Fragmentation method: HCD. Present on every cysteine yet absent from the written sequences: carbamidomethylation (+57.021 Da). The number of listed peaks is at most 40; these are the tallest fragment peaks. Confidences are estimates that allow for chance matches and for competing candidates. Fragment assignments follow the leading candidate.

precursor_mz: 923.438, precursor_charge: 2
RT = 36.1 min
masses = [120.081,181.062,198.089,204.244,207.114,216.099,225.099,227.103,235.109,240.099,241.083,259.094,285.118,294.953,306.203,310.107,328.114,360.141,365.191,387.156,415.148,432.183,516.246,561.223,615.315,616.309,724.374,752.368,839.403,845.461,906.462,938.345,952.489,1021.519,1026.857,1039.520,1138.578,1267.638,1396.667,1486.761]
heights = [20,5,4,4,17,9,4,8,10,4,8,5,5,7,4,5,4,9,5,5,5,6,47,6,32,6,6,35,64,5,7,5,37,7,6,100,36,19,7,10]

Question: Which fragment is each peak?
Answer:
1039.520  y9+
839.403  y7+
516.246  y4+
952.489  y8+
1138.578  y10+
752.368  y6+
615.315  y5+
120.081  imm F
1267.638  y11+
207.114  a2+
235.109  b2+
216.099  internal SQ
360.141  y3+
241.083  internal EE-H2O
227.103  internal PE
1396.667  y12+
1021.519  y9-H2O+
561.223  b5-H2O+
432.183  b4-H2O+
387.156  internal QEE
259.094  internal EE
225.099  internal SH
198.089  internal SQ-H2O

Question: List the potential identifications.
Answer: FSSQEEVSLSHVRPED
Probability correct: 99%